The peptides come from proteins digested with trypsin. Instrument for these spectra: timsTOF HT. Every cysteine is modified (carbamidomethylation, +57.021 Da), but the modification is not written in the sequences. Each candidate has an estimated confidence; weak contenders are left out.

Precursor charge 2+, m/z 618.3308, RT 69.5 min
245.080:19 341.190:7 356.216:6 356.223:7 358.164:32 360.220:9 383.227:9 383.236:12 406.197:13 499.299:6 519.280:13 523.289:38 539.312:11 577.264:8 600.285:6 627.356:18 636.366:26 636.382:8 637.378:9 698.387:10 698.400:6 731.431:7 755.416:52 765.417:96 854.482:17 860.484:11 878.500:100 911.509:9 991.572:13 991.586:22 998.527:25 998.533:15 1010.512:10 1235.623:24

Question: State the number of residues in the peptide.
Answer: A total of 10 residues.

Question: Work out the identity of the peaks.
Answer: y3 +VNK 360.220 | y4 +Y 523.289 | y5 +L 636.366 | y6 +E 765.417 | y7 +L 878.500 | y8 +I 991.586 | b2 +DE 245.080 | b3 +I 358.164 | b5 +LE 600.285 | y7-18 860.484 | int EIL 356.216 | int ELY 406.197 | int LELY 519.280

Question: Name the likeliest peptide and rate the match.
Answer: DEILELYVNK
Assignment confidence: 99%

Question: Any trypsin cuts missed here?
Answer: Zero missed sites.

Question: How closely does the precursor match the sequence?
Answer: Calculated m/z: 618.3295; error: +2.0 ppm.